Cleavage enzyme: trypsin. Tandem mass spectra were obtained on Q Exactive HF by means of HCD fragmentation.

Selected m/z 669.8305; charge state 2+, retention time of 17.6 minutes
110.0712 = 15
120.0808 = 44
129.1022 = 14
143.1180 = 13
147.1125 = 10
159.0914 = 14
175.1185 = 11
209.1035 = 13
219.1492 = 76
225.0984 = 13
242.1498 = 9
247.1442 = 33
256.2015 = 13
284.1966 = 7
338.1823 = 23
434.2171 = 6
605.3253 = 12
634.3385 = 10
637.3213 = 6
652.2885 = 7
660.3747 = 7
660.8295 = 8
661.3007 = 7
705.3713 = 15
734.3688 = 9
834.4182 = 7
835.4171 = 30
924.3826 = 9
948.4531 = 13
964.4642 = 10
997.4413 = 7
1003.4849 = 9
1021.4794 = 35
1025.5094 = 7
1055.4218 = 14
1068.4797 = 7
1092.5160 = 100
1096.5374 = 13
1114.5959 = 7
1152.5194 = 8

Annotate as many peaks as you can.
y1 175.12, y5 605.33, y6 734.37, y7 835.42, y8 964.46, y9 1021.48, y10 1092.52, b2 247.14, a2 219.15, p-H2O²⁺ 660.83, F immonium 120.08

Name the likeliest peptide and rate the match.
1) FVAGETETEISR	confident